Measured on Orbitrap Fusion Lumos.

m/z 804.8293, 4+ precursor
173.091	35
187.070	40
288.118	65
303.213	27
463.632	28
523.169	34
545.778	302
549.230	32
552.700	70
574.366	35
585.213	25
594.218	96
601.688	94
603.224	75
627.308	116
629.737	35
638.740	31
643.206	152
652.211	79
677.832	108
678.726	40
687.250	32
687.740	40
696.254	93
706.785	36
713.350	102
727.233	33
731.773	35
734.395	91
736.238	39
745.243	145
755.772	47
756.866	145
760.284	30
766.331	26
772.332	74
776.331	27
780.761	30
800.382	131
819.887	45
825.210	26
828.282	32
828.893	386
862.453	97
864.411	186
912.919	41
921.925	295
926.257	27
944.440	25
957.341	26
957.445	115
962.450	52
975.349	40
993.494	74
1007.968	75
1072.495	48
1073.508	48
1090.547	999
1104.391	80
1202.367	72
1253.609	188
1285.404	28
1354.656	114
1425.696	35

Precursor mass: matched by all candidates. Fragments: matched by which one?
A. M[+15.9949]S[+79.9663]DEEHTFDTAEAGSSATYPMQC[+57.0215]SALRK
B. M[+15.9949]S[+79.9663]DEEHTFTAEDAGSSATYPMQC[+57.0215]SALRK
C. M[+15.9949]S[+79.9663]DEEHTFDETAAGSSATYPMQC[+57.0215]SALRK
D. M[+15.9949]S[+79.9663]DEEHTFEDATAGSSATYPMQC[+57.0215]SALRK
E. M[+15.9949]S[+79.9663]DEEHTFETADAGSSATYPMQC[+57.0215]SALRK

The answer is E, M[+15.9949]S[+79.9663]DEEHTFETADAGSSATYPMQC[+57.0215]SALRK. How many b and y ions does each candidate match? 23 for A, 25 for B, 23 for C, 26 for D and 29 for E.

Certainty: 95%
Peak assignments: y2 at 303.213 | y5 at 574.366 | y6 at 734.395 | y7 at 862.453 | y8 at 993.494 | y9 at 1090.547 | y9++ at 545.778 | y10 at 1253.609 | y10++ at 627.308 | y11 at 1354.656 | y11++ at 677.832 | y12 at 1425.696 | y12++ at 713.350 | y13++ at 756.866 | y14++ at 800.382 | y15++ at 828.893 | y16++ at 864.411 | y17++ at 921.925 | y18++ at 957.445 | y19++ at 1007.968 | y20++ at 1072.495 | b6 at 825.210 | b7 at 926.257 | b7++ at 463.632 | b9 at 1202.367 | b9++ at 601.688 | b10++ at 652.211 | b12++ at 745.243 | b13++ at 780.761 | y15-H2O++ at 819.887 | y17-H2O++ at 912.919 | b6-H3PO4 at 727.233 | b7-H3PO4 at 828.282 | b8-H3PO4 at 975.349 | b9-H3PO4 at 1104.391 | b9-H3PO4++ at 552.700 | b10-H2O at 1285.404 | b10-H3PO4++ at 603.224 | b10-H2O++ at 643.206 | b11-H3PO4++ at 638.740 | b11-H2O++ at 678.726 | b12-H3PO4++ at 696.254 | b12-H2O++ at 736.238 | b13-H3PO4++ at 731.773 | b14-H3PO4++ at 760.284 | TA internal at 173.091 | AD internal at 187.070 | TAD internal at 288.118